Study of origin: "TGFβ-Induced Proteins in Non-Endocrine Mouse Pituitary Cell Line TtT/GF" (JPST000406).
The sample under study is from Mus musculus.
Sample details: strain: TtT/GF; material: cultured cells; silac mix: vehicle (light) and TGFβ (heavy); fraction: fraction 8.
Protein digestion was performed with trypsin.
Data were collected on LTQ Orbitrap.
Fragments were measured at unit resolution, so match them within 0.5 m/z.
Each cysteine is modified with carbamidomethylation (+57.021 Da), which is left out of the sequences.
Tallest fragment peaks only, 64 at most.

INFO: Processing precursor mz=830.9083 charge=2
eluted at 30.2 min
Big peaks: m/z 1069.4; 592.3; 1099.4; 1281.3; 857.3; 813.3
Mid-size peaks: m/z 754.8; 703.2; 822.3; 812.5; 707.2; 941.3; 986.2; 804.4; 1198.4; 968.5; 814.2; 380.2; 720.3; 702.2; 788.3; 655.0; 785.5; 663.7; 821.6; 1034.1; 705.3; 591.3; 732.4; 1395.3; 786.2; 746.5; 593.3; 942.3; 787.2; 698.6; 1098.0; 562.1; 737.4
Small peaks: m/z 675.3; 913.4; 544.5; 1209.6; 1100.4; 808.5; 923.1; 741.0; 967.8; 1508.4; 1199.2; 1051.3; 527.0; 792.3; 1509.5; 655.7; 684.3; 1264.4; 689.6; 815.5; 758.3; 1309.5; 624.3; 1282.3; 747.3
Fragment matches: y3 +NIK(+6) at 380.2; y5 +PD at 592.3; y6 +Q at 720.3; y7 +H at 857.3; y8 +E at 986.2; y9 +L at 1099.4; y10 +V at 1198.4; y11++ +Q at 663.7; y12++ +S at 707.2; b5 at 562.1; b6 +L at 675.3; b7 +E at 804.4; b8 +H at 941.3; b9 +Q at 1069.4; b11 +PD at 1281.3; b12 +N at 1395.3; b13 +I at 1508.4; b13++ at 754.8; y6-H2O at 702.2; y6-NH3 at 703.2; y11-NH3 at 1309.5; y11-H2O++ at 655.0; b8-H2O at 923.1; b9-H2O at 1051.3; b11-NH3 at 1264.4; p-H2O++ at 821.6; y5 isotope at 593.3; b8 isotope at 942.3; y9 isotope at 1100.4; b11 isotope at 1282.3; b13 isotope at 1509.5
Ranked matches: {"SCSQVLEHQPDNIK(+6)": "99%"}
Chemical formula: C62[13C]6H111N21O25S; Matched intensity: 64%; Bond coverage: 11 of 13; Protein match: Peptidyl-prolyl cis-trans isomerase FKBP8 (Fkbp8, O35465); Taxon: Mus musculus; Residues whose order the peaks leave open: S1-C2, P10-D11